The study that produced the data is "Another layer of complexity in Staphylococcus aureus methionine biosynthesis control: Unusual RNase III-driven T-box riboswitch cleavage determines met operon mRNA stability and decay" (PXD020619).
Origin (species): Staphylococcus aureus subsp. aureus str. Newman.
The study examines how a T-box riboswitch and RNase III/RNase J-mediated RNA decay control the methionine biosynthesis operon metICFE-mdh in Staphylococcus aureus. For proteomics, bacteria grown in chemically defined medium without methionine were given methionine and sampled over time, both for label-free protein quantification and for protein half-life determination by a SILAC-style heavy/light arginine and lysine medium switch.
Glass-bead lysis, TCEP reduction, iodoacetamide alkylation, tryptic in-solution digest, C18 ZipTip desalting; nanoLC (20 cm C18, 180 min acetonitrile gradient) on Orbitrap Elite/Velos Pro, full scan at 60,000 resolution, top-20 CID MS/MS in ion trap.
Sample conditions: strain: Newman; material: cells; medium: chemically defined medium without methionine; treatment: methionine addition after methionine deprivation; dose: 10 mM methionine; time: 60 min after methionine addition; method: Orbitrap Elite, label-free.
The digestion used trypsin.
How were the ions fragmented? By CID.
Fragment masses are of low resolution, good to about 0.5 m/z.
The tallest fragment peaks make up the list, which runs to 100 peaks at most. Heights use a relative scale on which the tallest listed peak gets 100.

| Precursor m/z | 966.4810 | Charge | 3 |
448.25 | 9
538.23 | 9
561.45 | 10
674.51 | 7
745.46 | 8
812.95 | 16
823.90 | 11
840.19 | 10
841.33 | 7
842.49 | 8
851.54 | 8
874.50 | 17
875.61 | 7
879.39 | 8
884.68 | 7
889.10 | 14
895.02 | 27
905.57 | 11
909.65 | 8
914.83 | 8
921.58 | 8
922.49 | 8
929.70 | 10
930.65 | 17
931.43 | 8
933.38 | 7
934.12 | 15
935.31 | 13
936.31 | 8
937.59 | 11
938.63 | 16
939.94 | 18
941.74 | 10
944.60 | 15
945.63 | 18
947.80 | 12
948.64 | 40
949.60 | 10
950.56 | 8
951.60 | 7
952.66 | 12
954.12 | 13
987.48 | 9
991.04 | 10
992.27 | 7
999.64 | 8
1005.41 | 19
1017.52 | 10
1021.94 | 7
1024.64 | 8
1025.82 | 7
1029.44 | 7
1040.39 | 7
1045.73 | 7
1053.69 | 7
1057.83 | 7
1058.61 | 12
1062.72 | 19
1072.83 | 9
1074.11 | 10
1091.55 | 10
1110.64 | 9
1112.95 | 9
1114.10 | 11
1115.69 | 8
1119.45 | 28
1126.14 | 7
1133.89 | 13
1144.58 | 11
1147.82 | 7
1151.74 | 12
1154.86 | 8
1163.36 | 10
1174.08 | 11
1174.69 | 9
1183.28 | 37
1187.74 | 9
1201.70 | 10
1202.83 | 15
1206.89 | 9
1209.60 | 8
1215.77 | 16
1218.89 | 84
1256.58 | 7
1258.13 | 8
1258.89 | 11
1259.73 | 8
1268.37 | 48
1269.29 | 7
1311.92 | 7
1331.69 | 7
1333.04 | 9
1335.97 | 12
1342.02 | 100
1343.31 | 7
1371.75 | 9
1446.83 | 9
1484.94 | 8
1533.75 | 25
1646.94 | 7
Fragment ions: 879.39 y(7), 1005.41 y(17)(2+), 1062.72 y(18)(2+), 1119.45 y(19)(2+), 1183.28 y(20)(2+), 1218.89 y(21)(2+), 812.95 y(21)(3+), 1268.37 y(22)(2+), 1342.02 y(23)(2+), 895.02 y(23)(3+), 889.10 b(16)(2+), 1045.73 b(19)(2+), 1311.92 b(23)(2+), 1053.69 y(18)-H2O(2+), 1209.60 y(21)-H2O(2+), 944.60 b(17)-H2O(2+), 561.45 y(9)(2+) or y(4)-H2O
Plausible peptides:
  (cam)-SAFVAQLDSLESLSRDEIANDRFEK	45%
Precursor neutral mass: 2896.421 Da